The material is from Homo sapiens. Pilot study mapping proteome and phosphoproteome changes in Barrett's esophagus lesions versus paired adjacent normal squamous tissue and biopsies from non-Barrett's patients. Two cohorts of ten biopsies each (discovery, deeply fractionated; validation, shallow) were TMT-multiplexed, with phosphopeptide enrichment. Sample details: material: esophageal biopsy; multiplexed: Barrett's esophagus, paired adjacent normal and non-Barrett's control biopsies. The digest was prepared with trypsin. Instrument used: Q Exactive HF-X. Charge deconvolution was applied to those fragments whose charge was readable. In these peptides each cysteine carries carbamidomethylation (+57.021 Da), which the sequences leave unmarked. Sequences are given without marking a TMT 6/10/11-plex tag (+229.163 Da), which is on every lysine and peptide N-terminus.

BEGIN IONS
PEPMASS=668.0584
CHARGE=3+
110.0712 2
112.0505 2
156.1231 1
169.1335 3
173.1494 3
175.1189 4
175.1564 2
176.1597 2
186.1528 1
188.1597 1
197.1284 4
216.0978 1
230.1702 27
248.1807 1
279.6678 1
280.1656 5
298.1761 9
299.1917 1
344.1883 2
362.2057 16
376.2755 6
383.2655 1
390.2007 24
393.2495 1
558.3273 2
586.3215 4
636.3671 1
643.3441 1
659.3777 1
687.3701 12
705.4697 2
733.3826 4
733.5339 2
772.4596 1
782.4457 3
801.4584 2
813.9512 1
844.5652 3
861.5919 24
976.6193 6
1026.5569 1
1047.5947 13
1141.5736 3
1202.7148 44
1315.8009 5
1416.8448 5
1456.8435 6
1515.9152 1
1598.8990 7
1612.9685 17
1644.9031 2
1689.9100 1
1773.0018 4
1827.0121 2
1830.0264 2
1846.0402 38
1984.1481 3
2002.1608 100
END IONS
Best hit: CPVTIPEDQKK, 0.99
Error: -0.2 ppm
Backbone bonds with an ion: 9 of 10
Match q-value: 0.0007
Protein match: Poly(A)-specific ribonuclease PARN (PARN, O95453)
Protein positions: 169-179
Order taken from the database: P6-E7
Matched peaks: internal-PV-CO 169.1335; internal-PV 197.1284; tag ion 230.1702; internal-PVT-H2O 280.1656; internal-PVT 298.1761; a1 362.2057; y1 376.2755; b1 390.2007; a3 558.3273; b3 586.3215; a4 659.3777; b4 687.3701; y2 733.5339; b5-H2O 782.4457; b10++ 813.9512; y3-NH3 844.5652; y3 861.5919; y4 976.6193; b7 1026.5569; b8 1141.5736; y6 1202.7148; y7 1315.8009; y8 1416.8448; y9 1515.9152; y10 1612.9685; prec 2002.1608